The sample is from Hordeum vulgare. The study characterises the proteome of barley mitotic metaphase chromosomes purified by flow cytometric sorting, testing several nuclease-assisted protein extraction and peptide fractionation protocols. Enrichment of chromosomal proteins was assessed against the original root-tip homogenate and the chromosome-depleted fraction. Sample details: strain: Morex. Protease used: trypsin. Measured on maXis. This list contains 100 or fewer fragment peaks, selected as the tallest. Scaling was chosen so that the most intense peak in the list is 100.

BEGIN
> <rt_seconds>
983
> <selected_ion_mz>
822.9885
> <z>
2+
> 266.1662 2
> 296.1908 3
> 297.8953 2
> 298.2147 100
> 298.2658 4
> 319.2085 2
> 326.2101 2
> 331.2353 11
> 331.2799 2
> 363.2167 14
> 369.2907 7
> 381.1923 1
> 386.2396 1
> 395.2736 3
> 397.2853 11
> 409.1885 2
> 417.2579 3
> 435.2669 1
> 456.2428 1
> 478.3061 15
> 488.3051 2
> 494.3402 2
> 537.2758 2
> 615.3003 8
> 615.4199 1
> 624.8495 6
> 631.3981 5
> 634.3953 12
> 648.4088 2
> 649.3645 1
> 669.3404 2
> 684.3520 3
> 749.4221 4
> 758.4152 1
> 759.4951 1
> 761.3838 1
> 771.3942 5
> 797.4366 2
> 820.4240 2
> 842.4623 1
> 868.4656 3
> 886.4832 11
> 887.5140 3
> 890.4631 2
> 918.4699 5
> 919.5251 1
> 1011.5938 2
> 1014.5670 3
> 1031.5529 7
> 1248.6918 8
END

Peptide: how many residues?
The peptide has 15 residues.

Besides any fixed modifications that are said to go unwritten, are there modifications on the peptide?
No.

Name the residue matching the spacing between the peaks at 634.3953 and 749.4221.
The residue matching the gap of 115.0268 is aspartate (D), residue mass 115.0269.

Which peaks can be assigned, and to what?
y3 331.2353
y4 478.3061
y6 634.3953
y7 749.4221
y8 886.4832
y9 1014.5670
y11 1248.6918
y11 2+ 624.8495
b3 298.2147
b4 397.2853
b5 494.3402
b6 631.3981
b7 759.4951
y8-H2O 868.4656
b12-NH3 2+ 649.3645
a4 369.2907
int(PHK) 363.2167
int(KHD) 381.1923
int(HDGV) 409.1885
int(PHKHD) 615.3003

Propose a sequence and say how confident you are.
VVVVPHKHDGVFIAK 99%